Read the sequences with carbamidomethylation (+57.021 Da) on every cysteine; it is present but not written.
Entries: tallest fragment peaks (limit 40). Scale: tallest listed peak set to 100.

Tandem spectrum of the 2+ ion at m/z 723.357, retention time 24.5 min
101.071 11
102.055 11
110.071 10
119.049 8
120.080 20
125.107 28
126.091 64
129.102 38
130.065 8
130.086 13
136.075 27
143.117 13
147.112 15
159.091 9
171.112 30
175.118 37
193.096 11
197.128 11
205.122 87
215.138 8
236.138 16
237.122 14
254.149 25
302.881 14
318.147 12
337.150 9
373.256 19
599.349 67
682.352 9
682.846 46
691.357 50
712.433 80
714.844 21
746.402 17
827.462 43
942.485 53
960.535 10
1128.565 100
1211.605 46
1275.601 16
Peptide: (+42.01)-KM(+15.99)WDDLPEVVR - 85% / anything else - 15%
Molecular formula: C64H100N16O20S; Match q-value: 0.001; Taxon: Mus musculus
Identified fragments: 175.118: y1; 373.256: y3; 599.349: y5; 712.433: y6; 827.462: y7; 942.485: y8; 1128.565: y9; 1275.601: y10; 171.112: b1; 318.147: b2; 1211.605: y10-CH4SO; 254.149: b2-CH4SO; 143.117: a1; 691.357: precursor-CH4SO++; 714.844: precursor-NH3++; 102.055: immonium E; 159.091: immonium W

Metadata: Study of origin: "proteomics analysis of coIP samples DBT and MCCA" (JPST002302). The sample was prepared from Mus musculus. Protease for the digest: trypsin. The fragmentation method was HCD, and the measurements were made on Q Exactive.